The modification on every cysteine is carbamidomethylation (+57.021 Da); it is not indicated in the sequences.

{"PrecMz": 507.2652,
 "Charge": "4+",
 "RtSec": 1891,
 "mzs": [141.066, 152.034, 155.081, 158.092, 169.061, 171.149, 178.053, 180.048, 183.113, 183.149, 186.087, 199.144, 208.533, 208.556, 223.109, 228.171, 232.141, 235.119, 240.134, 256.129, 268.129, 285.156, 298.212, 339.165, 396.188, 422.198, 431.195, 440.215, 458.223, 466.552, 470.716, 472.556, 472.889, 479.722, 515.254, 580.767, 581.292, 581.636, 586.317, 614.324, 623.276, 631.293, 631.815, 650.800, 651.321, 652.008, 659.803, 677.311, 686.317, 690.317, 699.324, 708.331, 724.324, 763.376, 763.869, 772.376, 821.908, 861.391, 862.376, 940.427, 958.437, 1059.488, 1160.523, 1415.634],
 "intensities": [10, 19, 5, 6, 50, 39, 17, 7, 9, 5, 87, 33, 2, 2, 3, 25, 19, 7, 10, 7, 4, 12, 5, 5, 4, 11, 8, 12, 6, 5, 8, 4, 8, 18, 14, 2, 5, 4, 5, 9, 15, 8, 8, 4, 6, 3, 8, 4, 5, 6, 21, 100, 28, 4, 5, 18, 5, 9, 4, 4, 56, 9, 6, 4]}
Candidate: GQVVVKPGTTTPHTDFEGR
Match confidence: firm, 99%
Runners-up: -
Formula: C88H140N26O29
Calculated monoisotopic mass: 2025.0280 Da
Bond coverage: 14 of 18
Protein: Elongation factor Tu (tuf, A0A9R0NR97)
Organism: Amycolatopsis mediterranei
Observed mass: 2025.032 Da
Order taken from the database: G1-Q2, D15-E17, G18-R19
Peak identities: 155.081 is int(PG) | 158.092 is a2 | 169.061 is b2-NH3 | 171.149 is int(VV-CO) | 186.087 is b2 | 199.144 is int(VV) | 228.171 is int(VK) | 232.141 is y2 | 235.119 is int(PH) | 256.129 is int(PGT) | 268.129 is b3-NH3 | 285.156 is b3 | 298.212 is int(VVV) | 431.195 is y7²⁺ | 458.223 is int(PGTTT) | 470.716 is y8-H2O²⁺ | 472.556 is y13³⁺ | 479.722 is y8²⁺ | 515.254 is y14³⁺ | 580.767 is y10²⁺ | 581.292 is y16³⁺ | 614.324 is y17³⁺ | 623.276 is y5 | 631.293 is y11²⁺ | 650.800 is y12-H2O²⁺ | 659.803 is y12²⁺ | 699.324 is y13-H2O²⁺ | 708.331 is y13²⁺ | 724.324 is y6 | 763.376 is y14-H2O²⁺ | 763.869 is y14-NH3²⁺ | 772.376 is y14²⁺ | 821.908 is y15²⁺ | 861.391 is y7 | 940.427 is y8-H2O | 958.437 is y8 | 1059.488 is y9 | 1160.523 is y10

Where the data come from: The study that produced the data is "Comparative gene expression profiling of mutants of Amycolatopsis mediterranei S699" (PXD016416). The sample derives from Amycolatopsis mediterranei S699. Sample details: material: cells. The enzyme used for digestion was trypsin. What were the spectra measured on? Q Exactive.